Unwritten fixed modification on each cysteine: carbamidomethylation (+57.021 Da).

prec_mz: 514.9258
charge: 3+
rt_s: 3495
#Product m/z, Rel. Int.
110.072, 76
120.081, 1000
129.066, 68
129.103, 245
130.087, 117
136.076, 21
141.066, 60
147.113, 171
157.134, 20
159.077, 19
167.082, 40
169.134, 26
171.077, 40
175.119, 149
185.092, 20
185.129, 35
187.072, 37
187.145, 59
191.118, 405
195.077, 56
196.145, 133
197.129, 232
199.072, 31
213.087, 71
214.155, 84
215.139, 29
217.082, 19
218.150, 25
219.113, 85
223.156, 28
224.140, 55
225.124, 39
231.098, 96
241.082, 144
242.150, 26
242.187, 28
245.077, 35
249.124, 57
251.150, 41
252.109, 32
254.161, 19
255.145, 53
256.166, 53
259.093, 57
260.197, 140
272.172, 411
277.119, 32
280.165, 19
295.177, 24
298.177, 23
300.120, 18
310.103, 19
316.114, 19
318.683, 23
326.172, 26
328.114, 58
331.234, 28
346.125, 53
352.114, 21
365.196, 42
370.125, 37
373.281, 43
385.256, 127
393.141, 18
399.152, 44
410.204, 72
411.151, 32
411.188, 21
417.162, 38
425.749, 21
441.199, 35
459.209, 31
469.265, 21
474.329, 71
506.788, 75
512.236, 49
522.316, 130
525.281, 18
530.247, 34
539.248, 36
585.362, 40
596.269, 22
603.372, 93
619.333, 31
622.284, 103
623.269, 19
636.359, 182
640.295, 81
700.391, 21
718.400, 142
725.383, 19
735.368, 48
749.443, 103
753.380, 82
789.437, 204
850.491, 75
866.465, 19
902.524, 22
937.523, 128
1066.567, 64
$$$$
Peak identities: 175.119 (y1), 272.172 (y2), 385.256 (y3), 522.316 (y4), 636.359 (y5), 318.683 (y5^2), 749.443 (y6), 850.491 (y7), 425.749 (y7^2), 937.523 (y8), 469.265 (y8^2), 1066.567 (y9), 219.113 (b2), 254.161 (y2-18), 255.145 (y2-17), 619.333 (y5-17), 191.118 (a2), 187.145 (int TL-28), 197.129 (int TL-18), 199.072 (int ES-18), 215.139 (int TL), 217.082 (int ES), 223.156 (int HI-28), 231.098 (int EE-28), 241.082 (int EE-18), 249.124 (int FE-28), 251.150 (int HI), 252.109 (int NH), 259.093 (int EE), 277.119 (int FE), 328.114 (int EES-18), 346.125 (int EES), 365.196 (int LNH), 110.072 (immonium H), 120.081 (immonium F)
Top hit: AFEEESTLNHIPR (99%)
PTMs: none | Elemental formula: C67H103N19O23 | Theoretical neutral mass: 1541.7474 Da | Bond coverage: 10 of 12 | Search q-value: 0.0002 | Protein: Chitinase-like protein 4 (Chil4, Q91Z98) | Measured neutral mass: 1541.756 Da
Likely also present: QLADETLLK/2 at m/z 515.80, with 147.113 (y1), 242.150 (b2), 260.197 (y2), 373.281 (y3), 474.329 (y4), 603.372 (y5), 718.400 (y6), 789.437 (y7), 902.524 (y8)

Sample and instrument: The origin of the sample is Mus musculus. Sample conditions: strain: C57BL/6J; material: isolated lung alveolar type 2 cells; genotype: Sftpc I73T knock-in with Emc3 deletion in AT2 cells (I73T/CreERT;Emc3 flox/flox). Proteins were cut into peptides with trypsin. Recorded with HCD fragmentation (instrument: Q Exactive HF).